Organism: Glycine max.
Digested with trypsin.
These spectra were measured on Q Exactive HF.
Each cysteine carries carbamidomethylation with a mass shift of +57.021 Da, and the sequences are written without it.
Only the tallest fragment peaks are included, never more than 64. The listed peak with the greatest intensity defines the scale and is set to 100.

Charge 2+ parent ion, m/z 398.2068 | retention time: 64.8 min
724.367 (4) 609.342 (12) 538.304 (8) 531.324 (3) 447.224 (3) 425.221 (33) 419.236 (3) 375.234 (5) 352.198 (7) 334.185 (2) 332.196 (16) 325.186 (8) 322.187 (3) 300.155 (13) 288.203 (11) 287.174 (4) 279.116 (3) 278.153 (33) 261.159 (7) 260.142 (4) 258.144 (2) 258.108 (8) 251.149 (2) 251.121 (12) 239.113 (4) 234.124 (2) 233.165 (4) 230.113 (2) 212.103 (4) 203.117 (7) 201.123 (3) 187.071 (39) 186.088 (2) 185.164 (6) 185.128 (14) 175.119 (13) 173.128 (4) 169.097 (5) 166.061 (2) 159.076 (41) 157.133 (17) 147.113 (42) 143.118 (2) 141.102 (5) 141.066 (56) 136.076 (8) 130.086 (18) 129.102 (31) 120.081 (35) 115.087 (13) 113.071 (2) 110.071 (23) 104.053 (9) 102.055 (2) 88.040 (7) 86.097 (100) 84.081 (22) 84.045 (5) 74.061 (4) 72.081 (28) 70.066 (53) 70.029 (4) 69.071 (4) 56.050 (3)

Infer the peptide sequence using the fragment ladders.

The precursor ion at m/z 398.2068 carries charge 2+, so its neutral mass is 794.399 Da.

y series, read from the C-terminus, beginning at water plus a proton (19.018):
y1 147.113: +128.095 = K
y2 278.153: +131.040 = M
y3 425.221: +147.068 = F
y4 538.304: +113.083 = L/I
y5 609.342: +71.038 = A
y6 724.367: +115.025 = D
From the final y ion to the full peptide (MH+): 71.04 = A

b series read N-terminus first; origin at a proton (1.007):
b? 187.071: +186.064 = tentatively W, or A + D, or E + G, order unknown
b? 258.108: +71.037 = A

Record: peptide ADAIFMK, matched; mass 794.400 Da, calculated. Caveat: nothing in these steps tells L from I.

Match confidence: 99%
Peak annotations:
* 86.097 = L/I immonium
* 147.113 = y1
* 159.076 = a2
* 187.071 = b2
* 120.081 = F immonium
* 278.153 = y2
* 425.221 = y3
* 129.102 = y1-H2O
* 84.081 = K-NH3 immonium
* 130.086 = y1-NH3
* 157.133 = internal-AI-CO
* 332.196 = internal-AIF
* 185.128 = internal-AI
* 300.155 = internal-DAI
* 251.121 = internal-FM-CO
* 609.342 = y5
* 104.053 = M immonium
* 258.108 = b3
* 538.304 = y4
* 88.040 = D immonium
* 261.159 = internal-IF
* 260.142 = y2-H2O
* 233.165 = internal-IF-CO
* 724.367 = y6
* 279.116 = internal-FM
* 447.224 = internal-DAIF
* 230.113 = a3